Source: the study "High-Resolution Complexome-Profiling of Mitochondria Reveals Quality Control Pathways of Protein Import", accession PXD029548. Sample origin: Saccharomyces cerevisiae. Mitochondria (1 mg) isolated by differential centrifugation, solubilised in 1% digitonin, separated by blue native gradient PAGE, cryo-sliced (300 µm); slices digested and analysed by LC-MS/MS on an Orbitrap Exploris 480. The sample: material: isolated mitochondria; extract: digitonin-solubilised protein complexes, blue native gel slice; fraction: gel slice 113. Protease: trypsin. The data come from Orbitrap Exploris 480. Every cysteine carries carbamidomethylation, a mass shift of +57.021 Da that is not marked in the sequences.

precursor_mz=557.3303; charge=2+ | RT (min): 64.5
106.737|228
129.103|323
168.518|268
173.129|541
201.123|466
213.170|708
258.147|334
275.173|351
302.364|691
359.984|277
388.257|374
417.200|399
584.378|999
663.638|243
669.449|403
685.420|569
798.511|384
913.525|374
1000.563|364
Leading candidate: ISDLTPVLQK (almost certain)
Modified residues: none | Calculated mass: 1112.6441 Da | Share of listed intensity explained: 66% | Cleavages seen: 7 of 9 | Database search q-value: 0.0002 | Protein's organism: Saccharomyces cerevisiae
Identified fragments:
- y(1)-18, 129.103
- a(2), 173.129
- b(2), 201.123
- y(2)-17, 258.147
- y(2), 275.173
- y(3), 388.257
- internal SDLT, 417.200
- y(5), 584.378
- y(6), 685.420
- y(7), 798.511
- y(8), 913.525
- y(9), 1000.563